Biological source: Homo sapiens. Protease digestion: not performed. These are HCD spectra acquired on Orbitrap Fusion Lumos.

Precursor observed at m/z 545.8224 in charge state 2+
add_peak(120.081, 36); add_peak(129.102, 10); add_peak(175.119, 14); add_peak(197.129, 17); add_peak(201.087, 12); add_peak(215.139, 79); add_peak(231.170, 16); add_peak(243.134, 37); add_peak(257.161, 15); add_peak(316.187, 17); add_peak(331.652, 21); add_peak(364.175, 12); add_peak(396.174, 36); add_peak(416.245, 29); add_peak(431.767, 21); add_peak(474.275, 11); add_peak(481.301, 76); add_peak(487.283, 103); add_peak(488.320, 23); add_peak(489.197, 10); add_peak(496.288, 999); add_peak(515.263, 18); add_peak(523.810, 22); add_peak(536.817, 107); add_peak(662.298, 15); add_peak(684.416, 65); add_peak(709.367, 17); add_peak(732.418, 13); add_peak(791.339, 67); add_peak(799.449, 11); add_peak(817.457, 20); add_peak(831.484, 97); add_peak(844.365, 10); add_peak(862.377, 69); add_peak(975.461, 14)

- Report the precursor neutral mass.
  The m/z less the proton mass (1.00728), all multiplied by 2, is 1089.630 Da.

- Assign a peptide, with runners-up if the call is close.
    ELFGRTIRV (confidence 99%)

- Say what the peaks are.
  488.320 [y4], 481.301 [y8²⁺], 243.134 [b2], 817.457 [b7], 487.283 [b8²⁺], 257.161 [y2-NH3], 684.416 [y6-NH3], 831.484 [y7-NH3], 416.245 [y7-NH3²⁺], 799.449 [b7-H2O], 215.139 [a2], 536.817 [precursor-H2O²⁺], 120.081 [immonium F]

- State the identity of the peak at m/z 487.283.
  The ion observed at m/z 487.283 is b8²⁺. It represents the first 8 residues (ELFGRTIR), charge 2+.

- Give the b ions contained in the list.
  b2, b7 and b8.

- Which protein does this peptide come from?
  Peptidyl-prolyl cis-trans isomerase E (PPIE, Q9UNP9), residues 71 to 79.